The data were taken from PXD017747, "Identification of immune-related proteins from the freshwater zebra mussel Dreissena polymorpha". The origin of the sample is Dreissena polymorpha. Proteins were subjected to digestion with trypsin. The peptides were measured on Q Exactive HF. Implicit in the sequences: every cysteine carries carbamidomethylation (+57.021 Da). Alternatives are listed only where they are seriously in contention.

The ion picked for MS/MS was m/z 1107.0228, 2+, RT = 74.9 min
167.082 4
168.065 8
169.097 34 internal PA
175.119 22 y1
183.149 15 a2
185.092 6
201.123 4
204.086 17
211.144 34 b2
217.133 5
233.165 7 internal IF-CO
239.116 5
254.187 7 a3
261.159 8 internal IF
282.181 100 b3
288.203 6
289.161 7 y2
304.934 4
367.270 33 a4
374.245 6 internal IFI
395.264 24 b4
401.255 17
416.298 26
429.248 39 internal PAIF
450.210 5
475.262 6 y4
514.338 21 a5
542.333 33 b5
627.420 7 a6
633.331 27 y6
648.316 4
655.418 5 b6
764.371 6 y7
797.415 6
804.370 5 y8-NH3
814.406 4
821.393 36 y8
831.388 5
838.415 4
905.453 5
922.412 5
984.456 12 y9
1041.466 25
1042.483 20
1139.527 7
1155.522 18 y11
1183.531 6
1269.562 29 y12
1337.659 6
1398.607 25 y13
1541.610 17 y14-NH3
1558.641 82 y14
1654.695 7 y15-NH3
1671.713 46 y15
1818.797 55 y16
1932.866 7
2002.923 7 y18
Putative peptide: LPAIFICENNGYGMGTSVNR
Probability correct: 0.99
Modifications: only the fixed ones | Elemental formula: C95H149N27O30S2 | Monoisotopic mass: 2212.0405 Da | Mass error: -4.3 ppm | Matched intensity: 79% | Bond coverage: 15 of 19 | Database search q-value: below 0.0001 | Protein match: pyruvate dehydrogenase (acetyl-transferring) (DPMN_043277, A0A9D4HXP1) | Position in protein: 113-132 | Observed mass: 2212.031 Da